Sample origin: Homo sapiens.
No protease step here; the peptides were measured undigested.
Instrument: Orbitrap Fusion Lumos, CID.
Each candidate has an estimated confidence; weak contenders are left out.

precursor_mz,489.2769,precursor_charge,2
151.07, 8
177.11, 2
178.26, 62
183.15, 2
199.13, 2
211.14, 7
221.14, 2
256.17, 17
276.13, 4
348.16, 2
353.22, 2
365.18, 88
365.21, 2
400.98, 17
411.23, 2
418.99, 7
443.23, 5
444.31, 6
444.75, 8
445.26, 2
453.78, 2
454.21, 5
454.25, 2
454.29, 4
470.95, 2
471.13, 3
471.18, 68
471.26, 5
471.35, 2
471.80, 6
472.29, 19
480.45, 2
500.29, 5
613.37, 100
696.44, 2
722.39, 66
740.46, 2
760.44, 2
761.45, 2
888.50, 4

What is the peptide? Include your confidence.
GVVPFIFQA
Confidence in the match: confident, 99%

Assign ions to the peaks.
365.18 is y3; 722.39 is y6; 256.17 is b3; 353.22 is b4; 500.29 is b5; 613.37 is b6; 760.44 is b7; 888.50 is b8; 348.16 is y3-NH3; 472.29 is a5; 276.13 is internal-FQ

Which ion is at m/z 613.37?
At m/z 613.37: b6, corresponding to the first 6 residues (GVVPFI), charge 1+.

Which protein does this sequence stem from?
Collagen alpha-3(VI) chain (COL6A3, P12111), residues 967 to 975.

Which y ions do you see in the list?
y3 and y6.